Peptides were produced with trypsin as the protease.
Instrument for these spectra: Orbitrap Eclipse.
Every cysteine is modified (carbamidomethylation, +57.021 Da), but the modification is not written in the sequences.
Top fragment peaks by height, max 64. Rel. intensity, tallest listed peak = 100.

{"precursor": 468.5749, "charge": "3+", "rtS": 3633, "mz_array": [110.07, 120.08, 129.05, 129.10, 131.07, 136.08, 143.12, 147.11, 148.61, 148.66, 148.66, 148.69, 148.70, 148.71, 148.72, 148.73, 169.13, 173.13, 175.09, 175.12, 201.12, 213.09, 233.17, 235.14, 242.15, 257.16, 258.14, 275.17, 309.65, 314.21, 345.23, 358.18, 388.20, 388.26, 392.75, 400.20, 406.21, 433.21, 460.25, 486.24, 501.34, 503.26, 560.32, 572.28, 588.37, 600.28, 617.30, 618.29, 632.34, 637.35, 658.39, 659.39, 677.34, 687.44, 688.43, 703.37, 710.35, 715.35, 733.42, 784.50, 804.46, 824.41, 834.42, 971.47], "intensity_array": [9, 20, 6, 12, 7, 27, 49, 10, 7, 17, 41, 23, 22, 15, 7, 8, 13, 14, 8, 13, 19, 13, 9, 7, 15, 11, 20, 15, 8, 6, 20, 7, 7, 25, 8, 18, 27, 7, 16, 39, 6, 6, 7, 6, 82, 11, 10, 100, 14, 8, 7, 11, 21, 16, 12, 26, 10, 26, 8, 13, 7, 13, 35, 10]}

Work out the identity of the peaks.
a2 at 143.12, y9++ at 486.24, y8 at 834.42, imm(Y) at 136.08, y7 at 703.37, y3 at 345.23, int(YVH) at 400.20, y4 at 460.25, y6 at 632.34, y1 at 175.12, y9 at 971.47, y11++ at 617.30, imm(H) at 110.07

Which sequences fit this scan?
* GLYVHMATADGLR [0.99]

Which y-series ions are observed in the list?
y1, y3, y4, y6, y7, y8, y9 and y11.

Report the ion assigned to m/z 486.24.
The signal at m/z 486.24 corresponds to y9++, namely the last 9 residues (HMATADGLR), charge 2+.

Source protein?
Neutral alpha-glucosidase AB (GANAB, Q14697), residues 576 to 588.